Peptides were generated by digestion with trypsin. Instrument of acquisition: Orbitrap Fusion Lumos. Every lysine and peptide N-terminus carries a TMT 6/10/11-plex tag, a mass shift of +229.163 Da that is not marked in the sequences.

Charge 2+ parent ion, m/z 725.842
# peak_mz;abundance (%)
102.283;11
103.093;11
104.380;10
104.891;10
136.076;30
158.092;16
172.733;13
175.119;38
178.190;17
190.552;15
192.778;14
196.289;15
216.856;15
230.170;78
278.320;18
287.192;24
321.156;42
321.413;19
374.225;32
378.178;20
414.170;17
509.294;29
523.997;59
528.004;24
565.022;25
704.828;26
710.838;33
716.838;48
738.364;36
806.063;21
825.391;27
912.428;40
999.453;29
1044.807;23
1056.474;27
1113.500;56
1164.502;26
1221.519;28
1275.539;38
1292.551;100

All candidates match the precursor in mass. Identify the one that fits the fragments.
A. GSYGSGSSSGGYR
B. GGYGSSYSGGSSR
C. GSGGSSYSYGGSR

The answer is A.

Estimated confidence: 0.99
Peak assignments: y1 at 175.119; y12 at 1164.502; b1 at 287.192; b2 at 374.225; b6 at 738.364; b7 at 825.391; b8 at 912.428; b9 at 999.453; b10 at 1056.474; b11 at 1113.500; y1-NH3 at 158.092; y2-NH3 at 321.156; y3-NH3 at 378.178; a3 at 509.294; precursor-H2O++ at 716.838; Y immonium at 136.076; whole tag at 230.170